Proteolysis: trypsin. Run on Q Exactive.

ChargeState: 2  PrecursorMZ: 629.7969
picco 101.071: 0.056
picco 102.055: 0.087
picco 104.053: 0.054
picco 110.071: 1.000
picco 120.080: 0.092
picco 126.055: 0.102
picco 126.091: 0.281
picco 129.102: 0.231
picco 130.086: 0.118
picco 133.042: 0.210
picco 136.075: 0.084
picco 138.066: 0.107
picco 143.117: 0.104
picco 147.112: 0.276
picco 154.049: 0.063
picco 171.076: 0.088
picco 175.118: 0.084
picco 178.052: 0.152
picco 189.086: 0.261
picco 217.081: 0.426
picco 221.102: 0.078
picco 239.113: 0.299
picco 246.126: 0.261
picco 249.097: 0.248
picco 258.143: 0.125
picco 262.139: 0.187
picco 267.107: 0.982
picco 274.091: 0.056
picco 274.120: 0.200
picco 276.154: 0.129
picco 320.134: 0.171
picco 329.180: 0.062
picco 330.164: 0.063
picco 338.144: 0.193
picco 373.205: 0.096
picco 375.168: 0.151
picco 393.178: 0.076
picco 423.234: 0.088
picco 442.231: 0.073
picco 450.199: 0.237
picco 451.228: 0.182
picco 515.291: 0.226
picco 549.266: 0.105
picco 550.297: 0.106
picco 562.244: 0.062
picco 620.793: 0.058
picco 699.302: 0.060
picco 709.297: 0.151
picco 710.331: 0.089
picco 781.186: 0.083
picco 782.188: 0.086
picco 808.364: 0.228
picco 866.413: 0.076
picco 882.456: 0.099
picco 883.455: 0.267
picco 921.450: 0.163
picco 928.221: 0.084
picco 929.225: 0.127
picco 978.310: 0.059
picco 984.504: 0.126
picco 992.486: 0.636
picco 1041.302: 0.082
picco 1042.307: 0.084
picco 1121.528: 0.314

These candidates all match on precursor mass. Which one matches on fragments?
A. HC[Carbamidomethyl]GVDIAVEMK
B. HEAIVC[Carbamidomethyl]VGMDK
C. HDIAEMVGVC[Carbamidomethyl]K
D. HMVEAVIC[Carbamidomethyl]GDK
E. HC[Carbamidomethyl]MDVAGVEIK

B - HEAIVC[Carbamidomethyl]VGMDK. b and y ions matched: 2 for A, 16 for B, 2 for C, 3 for D and 2 for E.

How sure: confident, 99%
Matched peaks:
  102.055 Imm-E
  104.053 Imm-M
  110.071 Imm-H
  129.102 y1-H2O
  130.086 y1-NH3
  133.042 Imm-C(cam)
  147.112 y1
  239.113 a2
  249.097 b2-H2O
  262.139 y2
  267.107 b2
  320.134 b3-H2O
  338.144 b3
  375.168 y3-H2O
  393.178 y3
  423.234 a4
  450.199 y4
  451.228 b4
  549.266 y5
  550.297 b5
  620.793 prec-H2O(2+)
  709.297 y6
  710.331 b6
  808.364 y7
  866.413 b8
  921.450 y8
  992.486 y9
  1121.528 y10